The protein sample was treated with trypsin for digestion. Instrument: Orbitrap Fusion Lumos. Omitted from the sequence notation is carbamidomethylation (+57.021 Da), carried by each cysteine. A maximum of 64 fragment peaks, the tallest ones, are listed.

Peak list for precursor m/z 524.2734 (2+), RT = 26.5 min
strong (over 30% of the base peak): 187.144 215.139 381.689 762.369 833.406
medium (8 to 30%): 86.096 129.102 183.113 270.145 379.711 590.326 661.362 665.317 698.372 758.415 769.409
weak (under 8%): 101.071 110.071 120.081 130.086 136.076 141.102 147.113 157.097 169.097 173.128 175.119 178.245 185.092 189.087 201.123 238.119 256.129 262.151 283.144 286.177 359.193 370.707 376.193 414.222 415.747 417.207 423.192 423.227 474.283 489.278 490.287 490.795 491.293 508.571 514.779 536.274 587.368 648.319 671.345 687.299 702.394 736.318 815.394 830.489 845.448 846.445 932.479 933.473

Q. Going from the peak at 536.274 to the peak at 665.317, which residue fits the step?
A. That is a gap of 129.043, so it matches glutamate (E) (residue mass 129.043).

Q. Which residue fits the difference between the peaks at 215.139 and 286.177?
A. Subtraction gives 71.038, which matches the residue mass of alanine (A) (71.037).

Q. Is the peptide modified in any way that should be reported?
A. Yes. Modification(s): oxidation on M7.

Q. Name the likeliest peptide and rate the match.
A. TIAPELM[Oxidation]EK
Match probability: 0.99
Next best: n/a

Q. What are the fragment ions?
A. immonium L/I (86.096), y1-H2O (129.102), y1-NH3 (130.086), internal-AP-CO (141.102), y1 (147.113), internal-AP (169.097), a2 (187.144), b2 (215.139), b3 (286.177), y3-CH4SO (359.193), y6++ (381.689), y7++ (417.207), y3 (423.192), y4 (536.274), y5 (665.317), y6-CH4SO (698.372), y6 (762.369), y7-CH4SO (769.409), y7-H2O (815.394), y7 (833.406)
Probable second peptide in the scan: LSSPATLNSR [z=2] - y1 (175.119), b2 (201.123), y2 (262.151), y3 (376.193), y4 (489.278), y5 (590.326), y6 (661.362), y7 (758.415), y8 (845.448), y9 (932.479)